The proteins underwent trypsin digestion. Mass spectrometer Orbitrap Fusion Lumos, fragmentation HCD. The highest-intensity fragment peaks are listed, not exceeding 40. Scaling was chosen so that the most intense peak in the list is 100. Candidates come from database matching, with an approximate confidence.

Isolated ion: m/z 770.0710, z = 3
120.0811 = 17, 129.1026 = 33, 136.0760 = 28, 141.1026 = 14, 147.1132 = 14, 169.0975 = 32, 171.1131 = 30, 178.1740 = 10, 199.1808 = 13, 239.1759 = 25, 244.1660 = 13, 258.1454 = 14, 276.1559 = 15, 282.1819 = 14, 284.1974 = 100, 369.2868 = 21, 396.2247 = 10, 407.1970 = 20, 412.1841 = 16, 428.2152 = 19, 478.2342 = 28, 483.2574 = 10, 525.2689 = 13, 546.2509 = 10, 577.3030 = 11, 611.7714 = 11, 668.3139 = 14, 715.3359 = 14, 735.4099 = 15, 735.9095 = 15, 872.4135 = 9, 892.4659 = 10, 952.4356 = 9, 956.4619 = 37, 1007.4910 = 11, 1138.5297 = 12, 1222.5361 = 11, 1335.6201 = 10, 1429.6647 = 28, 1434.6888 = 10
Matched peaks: b3 = 284.1974, y18++ = 956.4619, y1-H2O = 129.1026, internal PA = 169.0975, b2 = 171.1131, y13 = 1429.6647, y4 = 478.2342, y3 = 407.1970, y2 = 276.1559, y1 = 147.1132, y2-H2O = 258.1454, y13++ = 715.3359, internal IPA = 282.1819, internal PA-CO = 141.1026, y10 = 1138.5297, y5 = 577.3030, y9 = 1007.4910, internal PAIN = 396.2247, internal PAINS = 483.2574, y8 = 892.4659, y16++ = 872.4135
Possible peptides:
#1 IGLIPAINSPGHMDAMLVAMEK, probability 0.99
Mods: none | Formula: C101H170N26O29S3 | Error: +5.3 ppm | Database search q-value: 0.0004 | Stretches of unproven order: I1-G2, P5-A6, I7-S9, P10-H12, A15-L17